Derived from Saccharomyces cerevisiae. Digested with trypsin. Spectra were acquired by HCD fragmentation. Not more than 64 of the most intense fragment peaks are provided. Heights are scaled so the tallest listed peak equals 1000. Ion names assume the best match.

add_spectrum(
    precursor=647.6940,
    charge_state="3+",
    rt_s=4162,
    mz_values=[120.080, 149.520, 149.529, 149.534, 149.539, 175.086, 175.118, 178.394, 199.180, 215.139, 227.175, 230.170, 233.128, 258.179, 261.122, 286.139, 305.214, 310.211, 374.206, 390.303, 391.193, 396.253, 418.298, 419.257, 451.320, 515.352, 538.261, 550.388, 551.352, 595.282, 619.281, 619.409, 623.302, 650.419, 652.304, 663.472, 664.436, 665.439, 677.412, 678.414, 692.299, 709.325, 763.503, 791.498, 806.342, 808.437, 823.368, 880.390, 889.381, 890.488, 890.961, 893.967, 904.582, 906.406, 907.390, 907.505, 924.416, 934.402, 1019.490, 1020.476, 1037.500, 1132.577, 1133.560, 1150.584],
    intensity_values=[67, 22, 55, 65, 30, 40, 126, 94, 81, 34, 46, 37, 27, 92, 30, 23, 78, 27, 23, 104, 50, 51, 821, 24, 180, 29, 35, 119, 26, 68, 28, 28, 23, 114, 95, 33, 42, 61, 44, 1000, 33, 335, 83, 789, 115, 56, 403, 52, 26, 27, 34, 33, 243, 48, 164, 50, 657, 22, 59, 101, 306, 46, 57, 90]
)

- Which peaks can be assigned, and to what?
  120.08  imm(F)
175.12  y1
199.18  int IL-CO
215.14  int LT
227.18  int IL
261.12  y4-NH3++
305.21  tag ion
374.21  int PYI
390.30  a1
391.19  y3
418.30  b1
515.35  b2
538.26  y4
595.28  y5
650.42  a3
652.30  y6
678.41  b3
692.30  y7-NH3
709.33  y7
763.50  a4
791.50  b4
806.34  y8-NH3
823.37  y8
904.58  b5
906.41  y9-H2O
907.39  y9-NH3
924.42  y9
1019.49  y10-H2O
1020.48  y10-NH3
1037.50  y10
1132.58  y11-H2O
1133.56  y11-NH3
1150.58  y11

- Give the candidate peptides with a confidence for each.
  (+304.21)-IPYILLTNGGGFSER
Conf.: 99%
Next best: none in contention

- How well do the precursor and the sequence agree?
  The theoretical value, m/z 647.6970, yields a relative error of -4.6 ppm.

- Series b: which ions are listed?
  b1, b2, b3, b4 and b5.